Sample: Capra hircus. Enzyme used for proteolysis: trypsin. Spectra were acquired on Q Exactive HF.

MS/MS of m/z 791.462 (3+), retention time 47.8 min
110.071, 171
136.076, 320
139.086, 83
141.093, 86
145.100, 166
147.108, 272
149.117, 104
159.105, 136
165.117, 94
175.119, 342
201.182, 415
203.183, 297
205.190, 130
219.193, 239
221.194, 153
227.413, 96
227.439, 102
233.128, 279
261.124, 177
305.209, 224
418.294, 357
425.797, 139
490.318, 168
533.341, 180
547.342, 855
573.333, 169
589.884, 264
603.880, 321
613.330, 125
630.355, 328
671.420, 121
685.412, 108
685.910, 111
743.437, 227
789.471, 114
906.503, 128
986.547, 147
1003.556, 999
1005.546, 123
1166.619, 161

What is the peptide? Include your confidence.
(itraq8)-LK(itraq8)ENLYPYLGPSTLR - near certain, 99%

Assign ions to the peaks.
y(1) = 175.119; y(5) = 573.333; y(6) = 630.355; y(7) = 743.437; y(8) = 906.503; y(9) = 1003.556; y(10) = 1166.619; b(1) = 418.294; b(2)²⁺ = 425.797; b(3)²⁺ = 490.318; b(4)²⁺ = 547.342; b(5)²⁺ = 603.880; b(6)²⁺ = 685.412; y(6)-NH3 = 613.330; internal YP-CO = 233.128; internal YP = 261.124; internal K(itraq8)ENL = 789.471; imm(Y) = 136.076; intact tag = 305.209; b(6)²⁺ iso1 = 685.910

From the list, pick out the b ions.
b1, b2, b3, b4, b5 and b6.

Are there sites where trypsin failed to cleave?
Yes: after K2 (1 in all).

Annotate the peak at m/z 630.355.
m/z 630.355 represents y(6), namely the last 6 residues (GPSTLR), charge 1+.

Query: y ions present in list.
y1, y5, y6, y7, y8, y9 and y10.